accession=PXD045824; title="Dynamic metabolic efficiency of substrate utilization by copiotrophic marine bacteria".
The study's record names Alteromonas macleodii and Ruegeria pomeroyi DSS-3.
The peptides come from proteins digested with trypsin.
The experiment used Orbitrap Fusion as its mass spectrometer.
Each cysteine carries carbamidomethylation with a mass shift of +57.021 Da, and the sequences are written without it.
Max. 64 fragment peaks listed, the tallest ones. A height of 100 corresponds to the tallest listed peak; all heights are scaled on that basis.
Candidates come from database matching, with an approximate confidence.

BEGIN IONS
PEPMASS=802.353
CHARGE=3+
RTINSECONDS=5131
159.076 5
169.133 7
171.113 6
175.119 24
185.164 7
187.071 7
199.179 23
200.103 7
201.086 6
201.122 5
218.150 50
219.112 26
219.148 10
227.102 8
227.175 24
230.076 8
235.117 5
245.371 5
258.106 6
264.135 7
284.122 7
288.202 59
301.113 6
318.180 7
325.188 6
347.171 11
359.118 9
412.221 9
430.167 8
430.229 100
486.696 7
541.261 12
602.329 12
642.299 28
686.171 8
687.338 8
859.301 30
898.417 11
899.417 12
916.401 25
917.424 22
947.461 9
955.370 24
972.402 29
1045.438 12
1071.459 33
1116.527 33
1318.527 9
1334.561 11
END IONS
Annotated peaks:
* 430.229 = y4
* 218.150 = y2
* 1071.459 = b10
* 859.301 = b8
* 972.402 = b9
* 219.112 = internal FA
* 916.401 = y8
* 955.370 = b9-NH3
* 1045.438 = y9
* 541.261 = y5-NH3
* 1334.561 = y12
* 412.221 = y4-H2O
* 359.118 = internal END
* 687.338 = y6
* 230.076 = internal ND
* 284.122 = internal PDA
* 318.180 = internal VFA
* 187.071 = internal GE
* 201.086 = internal AE
* 258.106 = internal EQ
* 301.113 = b3
* 201.122 = y2-NH3
* 159.076 = internal GE-CO
Best candidate: NGEGDEQEIVFAAENDEQPDAK
Estimated confidence: probable
Mods: none | Molecular formula: C99H149N27O43 | Protein: type I site-specific deoxyribonuclease (hsdR, Q5LPW4) | Location: 429-450 | Precursor neutral mass: 2404.037 Da | Order taken from the database: N1-E3, G4-E8, F11-A13, N15-D16, E17-Q18, P19-D20, A21-K22